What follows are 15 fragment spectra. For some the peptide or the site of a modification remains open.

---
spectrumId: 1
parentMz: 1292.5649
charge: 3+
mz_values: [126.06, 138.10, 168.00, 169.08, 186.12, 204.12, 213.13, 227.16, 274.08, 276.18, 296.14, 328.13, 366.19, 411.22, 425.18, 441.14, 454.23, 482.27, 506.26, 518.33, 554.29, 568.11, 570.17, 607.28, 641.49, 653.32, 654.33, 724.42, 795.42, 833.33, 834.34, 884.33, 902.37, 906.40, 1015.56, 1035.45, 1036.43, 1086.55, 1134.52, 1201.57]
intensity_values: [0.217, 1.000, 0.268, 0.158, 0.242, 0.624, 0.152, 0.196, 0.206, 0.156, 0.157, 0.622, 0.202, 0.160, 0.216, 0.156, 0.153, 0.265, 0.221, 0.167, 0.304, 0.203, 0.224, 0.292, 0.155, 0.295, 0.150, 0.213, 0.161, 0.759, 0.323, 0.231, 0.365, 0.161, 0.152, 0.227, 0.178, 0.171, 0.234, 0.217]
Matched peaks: no ion series assigned
Peptide: unknown

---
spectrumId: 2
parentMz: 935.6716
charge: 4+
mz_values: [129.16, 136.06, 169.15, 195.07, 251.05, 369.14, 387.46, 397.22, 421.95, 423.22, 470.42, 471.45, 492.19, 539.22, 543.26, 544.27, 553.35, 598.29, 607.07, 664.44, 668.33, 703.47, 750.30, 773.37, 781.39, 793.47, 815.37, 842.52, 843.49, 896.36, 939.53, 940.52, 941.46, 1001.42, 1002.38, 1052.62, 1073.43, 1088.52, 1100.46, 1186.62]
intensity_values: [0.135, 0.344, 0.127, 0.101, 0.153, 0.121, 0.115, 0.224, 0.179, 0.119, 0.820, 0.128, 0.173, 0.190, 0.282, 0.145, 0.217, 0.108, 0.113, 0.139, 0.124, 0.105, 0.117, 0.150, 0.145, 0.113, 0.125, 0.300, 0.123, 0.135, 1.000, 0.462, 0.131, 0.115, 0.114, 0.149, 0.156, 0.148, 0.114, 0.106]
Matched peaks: no ion series assigned
Peptide: unidentified

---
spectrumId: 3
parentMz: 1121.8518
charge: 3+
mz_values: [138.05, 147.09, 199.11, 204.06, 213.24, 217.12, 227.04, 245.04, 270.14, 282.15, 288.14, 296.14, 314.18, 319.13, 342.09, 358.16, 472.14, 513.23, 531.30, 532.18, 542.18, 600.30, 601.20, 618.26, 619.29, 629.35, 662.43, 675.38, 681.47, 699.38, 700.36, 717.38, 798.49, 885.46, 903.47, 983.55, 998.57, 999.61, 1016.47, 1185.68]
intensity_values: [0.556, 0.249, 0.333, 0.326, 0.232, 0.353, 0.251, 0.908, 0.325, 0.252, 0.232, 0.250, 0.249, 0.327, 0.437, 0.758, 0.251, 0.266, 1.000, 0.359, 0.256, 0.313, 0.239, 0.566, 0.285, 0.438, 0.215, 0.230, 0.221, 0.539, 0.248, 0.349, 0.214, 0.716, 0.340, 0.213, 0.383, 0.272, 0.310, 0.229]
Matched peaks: no ion series assigned
Peptide: no confident match

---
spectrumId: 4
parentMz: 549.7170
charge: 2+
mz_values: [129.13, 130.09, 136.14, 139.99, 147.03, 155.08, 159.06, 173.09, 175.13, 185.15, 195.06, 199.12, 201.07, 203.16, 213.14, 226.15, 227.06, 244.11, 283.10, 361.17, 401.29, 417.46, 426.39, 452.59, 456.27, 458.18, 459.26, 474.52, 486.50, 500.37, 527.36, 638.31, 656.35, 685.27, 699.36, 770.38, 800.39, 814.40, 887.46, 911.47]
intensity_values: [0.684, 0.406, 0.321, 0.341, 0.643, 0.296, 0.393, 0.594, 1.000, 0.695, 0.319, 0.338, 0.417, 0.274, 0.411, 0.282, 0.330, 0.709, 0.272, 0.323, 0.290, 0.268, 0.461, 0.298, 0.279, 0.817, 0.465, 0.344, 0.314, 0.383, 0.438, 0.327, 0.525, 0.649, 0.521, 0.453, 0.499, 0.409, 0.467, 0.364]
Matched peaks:
175.13: y1
458.18: y3
656.35: y5-H3PO4
770.38: y6-H3PO4
527.36: y4-H3PO4
213.14: b2-H2O
159.06: immonium W
500.37: parent-H3PO4(2+)
361.17: y2
456.27: b4-H2O
203.16: a2
Peptide: ETNES[Phospho]PWR
ID confidence: near certain, 99%
PTMs: phosphorylation on S5 | Elemental formula: C43H64N13O19P | Protein match: Glucocorticoid receptor (Nr3c1, P06537) | Protein positions: 225-232 | Protein's organism: Mus musculus

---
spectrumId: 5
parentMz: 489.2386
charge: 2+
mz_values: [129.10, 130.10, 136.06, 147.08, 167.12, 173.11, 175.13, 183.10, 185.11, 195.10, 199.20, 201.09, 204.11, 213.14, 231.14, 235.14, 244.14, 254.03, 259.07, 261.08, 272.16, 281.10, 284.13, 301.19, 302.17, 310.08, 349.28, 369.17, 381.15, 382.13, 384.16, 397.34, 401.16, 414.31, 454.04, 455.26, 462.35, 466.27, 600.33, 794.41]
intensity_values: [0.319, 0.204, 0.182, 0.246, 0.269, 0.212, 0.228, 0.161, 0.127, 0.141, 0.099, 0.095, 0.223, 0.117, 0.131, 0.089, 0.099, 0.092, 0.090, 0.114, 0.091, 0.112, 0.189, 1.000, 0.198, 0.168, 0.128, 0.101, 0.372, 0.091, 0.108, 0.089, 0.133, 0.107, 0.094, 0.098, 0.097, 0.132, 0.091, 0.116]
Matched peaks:
301.19: y3
129.10: y1-H2O
147.08: y1
204.11: y2
284.13: y3-NH3
183.10: b2-H3PO4
466.27: b5-H3PO4
349.28: y7(2+)
281.10: b2
414.31: y4
600.33: y6
Peptide: LS[Phospho]PDAIPGK
ID confidence: near certain, 99%
PTMs: phosphorylation on S2 | Elemental formula: C40H69N10O16P | Protein match: Fatty acid synthase (Fasn, P19096) | Protein positions: 1576-1584 | Protein's organism: Mus musculus

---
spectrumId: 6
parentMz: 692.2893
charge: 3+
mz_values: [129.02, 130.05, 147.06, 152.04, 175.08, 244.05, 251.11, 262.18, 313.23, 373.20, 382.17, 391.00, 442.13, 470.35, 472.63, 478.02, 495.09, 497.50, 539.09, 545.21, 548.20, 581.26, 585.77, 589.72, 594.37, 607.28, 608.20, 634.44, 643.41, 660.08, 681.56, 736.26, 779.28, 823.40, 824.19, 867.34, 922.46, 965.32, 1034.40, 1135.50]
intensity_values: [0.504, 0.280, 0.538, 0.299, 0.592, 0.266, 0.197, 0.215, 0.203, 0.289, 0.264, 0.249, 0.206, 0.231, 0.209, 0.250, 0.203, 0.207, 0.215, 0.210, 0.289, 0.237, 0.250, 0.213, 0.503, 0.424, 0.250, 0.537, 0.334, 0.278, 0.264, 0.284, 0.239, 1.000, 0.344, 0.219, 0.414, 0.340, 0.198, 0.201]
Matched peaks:
823.40: y7
175.08: y1
607.28: y5
922.46: y8
965.32: b9
373.20: y3-H2O
736.26: y6
382.17: b4-H3PO4
478.02: b10-H3PO4(2+) or y4
779.28: b7
867.34: b9-H3PO4
313.23: b3
1034.40: b10-H2O
Peptide: GRVS[Phospho]PSDADSTVSEESSER
ID confidence: very likely, 95%
Other candidates: GRVSPS[Phospho]DADSTVSEESSER (long shot, 5%)
PTMs: phosphorylation on S4 | Elemental formula: C77H128N25O40P | Protein match: UPF0606 protein KIAA1549 (Kiaa1549, Q68FD9) | Protein positions: 1398-1416 | Protein's organism: Mus musculus

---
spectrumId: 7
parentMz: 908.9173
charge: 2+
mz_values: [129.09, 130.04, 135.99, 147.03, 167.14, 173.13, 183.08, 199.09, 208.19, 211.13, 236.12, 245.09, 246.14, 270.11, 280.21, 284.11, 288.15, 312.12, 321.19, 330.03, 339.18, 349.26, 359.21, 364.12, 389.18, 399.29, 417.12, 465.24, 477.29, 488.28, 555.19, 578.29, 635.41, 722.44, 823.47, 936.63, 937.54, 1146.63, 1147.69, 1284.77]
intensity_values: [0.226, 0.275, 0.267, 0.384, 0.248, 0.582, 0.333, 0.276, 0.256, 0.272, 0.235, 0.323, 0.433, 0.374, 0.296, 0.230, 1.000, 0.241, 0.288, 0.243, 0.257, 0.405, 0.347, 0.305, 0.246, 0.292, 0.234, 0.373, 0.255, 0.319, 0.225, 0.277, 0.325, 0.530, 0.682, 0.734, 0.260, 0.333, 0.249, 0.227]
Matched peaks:
288.15: b3
936.63: y8
823.47: y7
173.13: b2
722.44: y6
246.14: y2
147.03: y1
270.11: b3-H2O
359.21: y3
1146.63: y10
635.41: y5
488.28: y4
399.29: b4-H2O
130.04: y1-NH3
937.54: y8 13C
1147.69: y10 13C
389.18: a4
417.12: b4
129.09: y1-H2O
Peptide: DGDESS[Phospho]PILTSFELVK
ID confidence: likely, 80%
Other candidates: DGDES[Phospho]SPILTSFELVK (long shot, 20%)
Protein match: Phosphatidylinositol 3-kinase catalytic subunit type 3 (Pik3c3, Q6PF93) | Protein positions: 239-254 | Protein's organism: Mus musculus

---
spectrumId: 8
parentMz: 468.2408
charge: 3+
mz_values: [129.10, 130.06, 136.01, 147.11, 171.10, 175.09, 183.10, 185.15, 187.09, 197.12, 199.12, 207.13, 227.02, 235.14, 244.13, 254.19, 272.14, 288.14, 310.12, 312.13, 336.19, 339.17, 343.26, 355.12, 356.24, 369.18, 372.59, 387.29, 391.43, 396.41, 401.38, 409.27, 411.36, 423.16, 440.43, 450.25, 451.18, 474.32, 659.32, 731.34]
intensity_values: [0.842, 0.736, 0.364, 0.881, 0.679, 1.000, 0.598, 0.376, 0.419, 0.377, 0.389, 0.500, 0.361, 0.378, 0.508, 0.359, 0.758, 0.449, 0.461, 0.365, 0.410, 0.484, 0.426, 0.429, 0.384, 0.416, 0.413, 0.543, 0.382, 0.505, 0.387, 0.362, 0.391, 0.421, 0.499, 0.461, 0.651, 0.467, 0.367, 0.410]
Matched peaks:
175.09: y1
171.10: a2
387.29: y3
474.32: y4
288.14: y2
199.12: b2
409.27: b4
Peptide: TPPLQQS[Phospho]PSVIR
ID confidence: very likely, 85%
Other candidates: T[Phospho]PPLQQSPSVIR (long shot, 10%)
PTMs: phosphorylation on S7 | Elemental formula: C58H100N17O21P | Protein match: DENN domain-containing protein 5A (Dennd5a, Q6PAL8) | Protein positions: 1079-1090 | Protein's organism: Mus musculus

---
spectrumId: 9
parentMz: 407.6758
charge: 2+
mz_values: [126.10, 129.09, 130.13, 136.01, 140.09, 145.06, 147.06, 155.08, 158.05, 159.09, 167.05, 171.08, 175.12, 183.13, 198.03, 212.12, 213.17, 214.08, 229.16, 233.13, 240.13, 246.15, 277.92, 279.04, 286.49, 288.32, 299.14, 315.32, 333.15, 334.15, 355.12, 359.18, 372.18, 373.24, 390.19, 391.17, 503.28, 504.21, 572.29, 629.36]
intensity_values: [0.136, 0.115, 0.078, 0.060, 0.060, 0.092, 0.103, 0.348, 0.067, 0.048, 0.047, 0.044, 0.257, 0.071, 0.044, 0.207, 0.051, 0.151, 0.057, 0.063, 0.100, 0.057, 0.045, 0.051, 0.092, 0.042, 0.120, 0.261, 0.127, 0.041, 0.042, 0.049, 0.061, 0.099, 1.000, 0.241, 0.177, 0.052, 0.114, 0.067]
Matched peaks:
390.19: y4
315.32: y7-H3PO4(2+) or y3-H2O
175.12: y1
391.17: y4 13C
503.28: y5
214.08: b3-H3PO4
333.15: y3
572.29: y6-H3PO4
373.24: y4-NH3
145.06: b2
629.36: y7-H3PO4
158.05: y1-NH3
372.18: y4-H2O
229.16: y2-NH3
246.15: y2
504.21: y5 13C
Peptide: SGS[Phospho]LGSAR
ID confidence: very likely, 95%
PTMs: phosphorylation on S3 | Elemental formula: C28H52N11O15P | Protein match: DENN domain-containing protein 4B (Dennd4b, Q3U1Y4) | Protein positions: 959-966 | Protein's organism: Mus musculus

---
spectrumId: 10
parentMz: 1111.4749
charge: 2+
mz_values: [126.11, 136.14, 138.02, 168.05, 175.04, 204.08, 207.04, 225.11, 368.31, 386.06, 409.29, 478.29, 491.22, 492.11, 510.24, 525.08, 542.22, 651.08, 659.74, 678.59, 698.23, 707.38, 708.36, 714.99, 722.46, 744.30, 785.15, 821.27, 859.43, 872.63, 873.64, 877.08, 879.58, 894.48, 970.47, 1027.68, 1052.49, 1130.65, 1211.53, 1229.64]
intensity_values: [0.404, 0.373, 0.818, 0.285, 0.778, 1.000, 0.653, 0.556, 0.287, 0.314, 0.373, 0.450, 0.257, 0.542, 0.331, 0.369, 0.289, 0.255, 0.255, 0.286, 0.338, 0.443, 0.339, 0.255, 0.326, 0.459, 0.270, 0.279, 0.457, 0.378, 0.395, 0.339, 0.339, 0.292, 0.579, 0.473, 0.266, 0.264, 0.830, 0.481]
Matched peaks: no ion series assigned
Peptide: not identified

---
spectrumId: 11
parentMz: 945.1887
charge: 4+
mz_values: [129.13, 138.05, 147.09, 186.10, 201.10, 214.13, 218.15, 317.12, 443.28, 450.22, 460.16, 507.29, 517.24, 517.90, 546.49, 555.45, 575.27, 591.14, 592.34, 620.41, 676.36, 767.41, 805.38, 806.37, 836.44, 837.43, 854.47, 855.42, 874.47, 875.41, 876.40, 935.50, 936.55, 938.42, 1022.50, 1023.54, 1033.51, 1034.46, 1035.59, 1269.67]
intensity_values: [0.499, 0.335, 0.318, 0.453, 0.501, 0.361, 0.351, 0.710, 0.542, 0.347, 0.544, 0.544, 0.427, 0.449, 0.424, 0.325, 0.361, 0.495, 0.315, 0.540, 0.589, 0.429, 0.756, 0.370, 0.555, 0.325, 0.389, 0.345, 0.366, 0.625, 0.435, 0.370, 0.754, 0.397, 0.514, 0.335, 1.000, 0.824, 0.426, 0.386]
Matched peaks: no ion series assigned
Peptide: no peptide assigned

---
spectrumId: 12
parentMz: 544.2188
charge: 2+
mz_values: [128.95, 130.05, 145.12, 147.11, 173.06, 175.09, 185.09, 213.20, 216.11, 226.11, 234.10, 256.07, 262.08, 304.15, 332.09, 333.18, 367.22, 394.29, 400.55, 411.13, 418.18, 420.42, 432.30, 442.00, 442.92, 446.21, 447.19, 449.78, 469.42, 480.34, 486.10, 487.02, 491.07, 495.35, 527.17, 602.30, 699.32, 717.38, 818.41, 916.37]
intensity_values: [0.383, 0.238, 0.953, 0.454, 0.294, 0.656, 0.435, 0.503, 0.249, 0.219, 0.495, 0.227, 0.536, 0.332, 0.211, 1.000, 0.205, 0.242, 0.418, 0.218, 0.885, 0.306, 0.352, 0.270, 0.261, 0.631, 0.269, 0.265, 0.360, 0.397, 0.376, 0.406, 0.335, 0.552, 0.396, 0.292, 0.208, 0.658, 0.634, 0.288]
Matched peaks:
145.12: a2
418.18: y4
495.35: parent-H3PO4(2+)
234.10: y2
147.11: y1
173.06: b2
216.11: y2-H2O
256.07: b3-H2O
699.32: y6
Peptide: ATTDNS[Phospho]PSSK
ID confidence: very likely, 90%
PTMs: phosphorylation on S6 | Elemental formula: C39H67N12O22P | Protein match: Neuromodulin (Gap43, P06837) | Protein positions: 137-146 | Protein's organism: Mus musculus

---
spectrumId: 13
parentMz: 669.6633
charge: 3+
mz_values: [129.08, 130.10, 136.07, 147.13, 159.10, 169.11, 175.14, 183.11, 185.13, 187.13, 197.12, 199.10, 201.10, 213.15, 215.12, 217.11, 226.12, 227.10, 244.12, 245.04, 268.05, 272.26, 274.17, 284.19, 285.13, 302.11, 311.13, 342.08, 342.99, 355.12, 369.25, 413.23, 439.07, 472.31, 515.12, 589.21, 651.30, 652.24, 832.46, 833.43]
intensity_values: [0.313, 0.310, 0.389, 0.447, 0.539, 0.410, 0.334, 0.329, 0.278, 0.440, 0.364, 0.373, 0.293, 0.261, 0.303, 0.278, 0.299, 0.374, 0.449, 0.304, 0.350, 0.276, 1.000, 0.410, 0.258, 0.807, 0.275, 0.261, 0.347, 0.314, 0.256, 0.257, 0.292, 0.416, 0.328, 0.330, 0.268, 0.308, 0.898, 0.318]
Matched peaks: no ion series assigned
Peptide: no confident match

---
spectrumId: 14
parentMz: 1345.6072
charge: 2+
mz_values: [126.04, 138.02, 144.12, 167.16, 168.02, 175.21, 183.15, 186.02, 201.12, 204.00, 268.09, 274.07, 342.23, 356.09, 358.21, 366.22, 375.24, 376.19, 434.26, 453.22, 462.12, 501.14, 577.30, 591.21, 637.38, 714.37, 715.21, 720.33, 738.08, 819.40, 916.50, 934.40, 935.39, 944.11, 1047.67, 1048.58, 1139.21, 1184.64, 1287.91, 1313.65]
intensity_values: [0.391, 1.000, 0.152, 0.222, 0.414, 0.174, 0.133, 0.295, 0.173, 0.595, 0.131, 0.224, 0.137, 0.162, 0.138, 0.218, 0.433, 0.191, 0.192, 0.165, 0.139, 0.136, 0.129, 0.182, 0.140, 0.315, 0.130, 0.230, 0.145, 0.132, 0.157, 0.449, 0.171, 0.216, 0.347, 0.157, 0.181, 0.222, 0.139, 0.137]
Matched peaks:
934.40: y8
375.24: y3
1047.67: y9
714.37: y6
1184.64: y10
175.21: y1
201.12: b2
935.39: b8
453.22: a4
1048.58: y9 13C
916.50: y8-H2O
358.21: y3-NH3
1313.65: y11
183.15: b2-H2O
715.21: y6 13C
577.30: y5
Peptide: EALS[Phospho]PEEVQSVQEHLGYHSDSLR
ID confidence: very likely, 85%
Other candidates: EALSPEEVQS[Phospho]VQEHLGYHSDSLR (long shot, 15%)
PTMs: phosphorylation on S4 | Elemental formula: C111H173N32O44P | Protein match: Anamorsin (Ciapin1, Q8WTY4) | Protein positions: 133-155 | Protein's organism: Mus musculus

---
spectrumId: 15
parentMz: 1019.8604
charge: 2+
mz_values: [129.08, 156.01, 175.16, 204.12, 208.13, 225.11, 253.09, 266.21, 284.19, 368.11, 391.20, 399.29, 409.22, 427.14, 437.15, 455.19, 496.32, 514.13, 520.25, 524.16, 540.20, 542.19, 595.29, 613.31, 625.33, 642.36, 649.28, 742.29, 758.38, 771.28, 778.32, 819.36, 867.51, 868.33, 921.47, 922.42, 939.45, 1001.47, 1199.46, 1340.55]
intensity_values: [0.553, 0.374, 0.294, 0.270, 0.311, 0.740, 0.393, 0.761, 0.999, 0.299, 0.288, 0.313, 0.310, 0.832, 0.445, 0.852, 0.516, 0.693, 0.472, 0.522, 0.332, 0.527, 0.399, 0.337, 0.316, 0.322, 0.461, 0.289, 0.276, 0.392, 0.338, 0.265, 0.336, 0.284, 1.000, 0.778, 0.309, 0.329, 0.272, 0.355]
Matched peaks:
284.19: y2
455.19: b4
266.21: y2-H2O
514.13: y4
129.08: y1-H2O
542.19: b5
524.16: b5-H2O
649.28: y10(2+)
437.15: b4-H2O
595.29: b6-H2O
771.28: y6
613.31: b6
642.36: y5
399.29: y3
742.29: b7
1199.46: y10-H3PO4
Peptide: DDSHSAEDS[Phospho]EDEKDDHK
ID confidence: near certain, 99%
PTMs: phosphorylation on S9 | Elemental formula: C75H112N23O42P | Protein match: Nuclear ubiquitous casein and cyclin-dependent kinase substrate 1 (Nucks1, Q80XU3) | Protein positions: 71-87 | Protein's organism: Mus musculus

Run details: organism=Mus musculus. Instrument used: Orbitrap Fusion Lumos. Fragment m/z values are accurate only to about 0.5.